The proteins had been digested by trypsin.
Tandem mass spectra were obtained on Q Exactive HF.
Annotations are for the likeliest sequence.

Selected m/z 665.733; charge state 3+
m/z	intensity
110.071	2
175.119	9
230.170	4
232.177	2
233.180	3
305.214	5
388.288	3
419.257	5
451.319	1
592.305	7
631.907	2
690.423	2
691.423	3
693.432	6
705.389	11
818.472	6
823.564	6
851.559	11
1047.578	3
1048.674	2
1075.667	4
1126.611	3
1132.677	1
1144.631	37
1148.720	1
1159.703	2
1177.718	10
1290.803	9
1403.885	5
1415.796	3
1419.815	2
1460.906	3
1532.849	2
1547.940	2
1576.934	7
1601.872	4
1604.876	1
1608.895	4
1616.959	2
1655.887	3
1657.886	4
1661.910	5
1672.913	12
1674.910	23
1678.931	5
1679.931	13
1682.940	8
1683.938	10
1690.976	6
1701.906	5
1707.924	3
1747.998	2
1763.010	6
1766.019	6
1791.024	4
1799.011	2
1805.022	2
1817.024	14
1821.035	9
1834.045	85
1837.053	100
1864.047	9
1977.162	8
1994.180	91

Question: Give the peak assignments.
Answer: 175.12 (y1) | 592.31 (y6) | 705.39 (y7) | 818.47 (y8) | 1047.58 (y10) | 1144.63 (y11) | 1576.93 (y12) | 419.26 (b1) | 851.56 (b2) | 1177.72 (b5) | 1290.80 (b6) | 1403.89 (b7) | 1460.91 (b8) | 1547.94 (b9) | 1126.61 (y11-18) | 1159.70 (b5-18) | 1616.96 (b10-18) | 823.56 (a2) | 305.21 (tag ion)

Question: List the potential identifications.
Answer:
1. (+304.21)-NK(+304.21)PQTILGSSSVR (99%)